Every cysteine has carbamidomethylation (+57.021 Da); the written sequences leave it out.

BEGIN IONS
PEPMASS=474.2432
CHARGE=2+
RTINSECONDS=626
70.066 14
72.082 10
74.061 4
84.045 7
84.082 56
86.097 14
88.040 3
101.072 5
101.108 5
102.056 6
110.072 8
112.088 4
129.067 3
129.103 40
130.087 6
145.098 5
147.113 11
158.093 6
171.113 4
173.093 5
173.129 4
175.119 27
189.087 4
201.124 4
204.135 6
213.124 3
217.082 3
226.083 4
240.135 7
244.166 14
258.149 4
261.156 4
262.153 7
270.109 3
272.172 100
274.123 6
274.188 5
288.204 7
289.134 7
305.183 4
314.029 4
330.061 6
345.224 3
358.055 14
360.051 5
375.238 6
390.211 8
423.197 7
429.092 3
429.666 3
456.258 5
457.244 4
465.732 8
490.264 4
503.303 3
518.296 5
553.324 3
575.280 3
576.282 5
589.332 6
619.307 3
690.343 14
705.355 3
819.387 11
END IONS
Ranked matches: {"KEAEDSLR": 0.99}
Modified residues: none; Formula: C38H66N12O16; Monoisotopic mass: 946.4720 Da; Precursor error: -0.1 ppm; Protein match: Asparagine--tRNA ligase, cytoplasmic (NARS1, O43776); Protein positions: 83-90; Organism: Homo sapiens
Ion assignments: 84.082: K-NH3 immonium, 175.119: y1, 86.097: L/I immonium, 690.343: y6, 819.387: y7, 465.732: parent-NH3++, 288.204: y2, 84.045: E-H2O immonium, 240.135: b2-H2O, 375.238: y3, 102.056: E immonium, 158.093: y1-NH3, 101.108: a1, 112.088: R-NH3 immonium, 258.149: b2, 490.264: y4, 619.307: y5, 88.040: D immonium

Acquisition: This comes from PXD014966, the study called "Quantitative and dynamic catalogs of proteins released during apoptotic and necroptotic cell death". Material from Homo sapiens was analysed. Recorded for this sample: time: 1 h; method: label-free. The proteins had been digested by trypsin. Precursors were fragmented using HCD.